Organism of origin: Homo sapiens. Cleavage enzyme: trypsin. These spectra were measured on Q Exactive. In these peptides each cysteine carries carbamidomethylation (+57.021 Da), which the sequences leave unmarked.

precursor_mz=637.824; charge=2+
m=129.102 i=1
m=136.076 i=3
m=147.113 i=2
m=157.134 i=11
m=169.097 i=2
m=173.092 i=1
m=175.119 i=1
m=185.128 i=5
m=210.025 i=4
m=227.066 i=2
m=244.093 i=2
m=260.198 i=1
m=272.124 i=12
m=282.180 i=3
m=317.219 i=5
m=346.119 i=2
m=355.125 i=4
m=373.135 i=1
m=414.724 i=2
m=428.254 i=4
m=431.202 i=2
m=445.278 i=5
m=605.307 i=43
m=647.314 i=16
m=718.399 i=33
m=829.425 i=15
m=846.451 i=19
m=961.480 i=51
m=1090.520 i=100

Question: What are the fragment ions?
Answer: 147.113 = y1, 260.198 = y2, 317.219 = y3, 445.278 = y4, 605.307 = y5, 718.399 = y6, 846.451 = y7, 961.480 = y8, 1090.520 = y9, 185.128 = b2, 129.102 = y1-H2O, 428.254 = y4-NH3, 829.425 = y7-NH3, 157.134 = a2, 244.093 = DQ internal, 346.119 = CQG internal, 355.125 = EDQ-H2O internal, 373.135 = EDQ internal

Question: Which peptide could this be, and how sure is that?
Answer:
#1 AIEDQICQGLK: 99%

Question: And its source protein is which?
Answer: Non-selective voltage-gated ion channel VDAC2 (VDAC2, P45880), residues 97 to 107.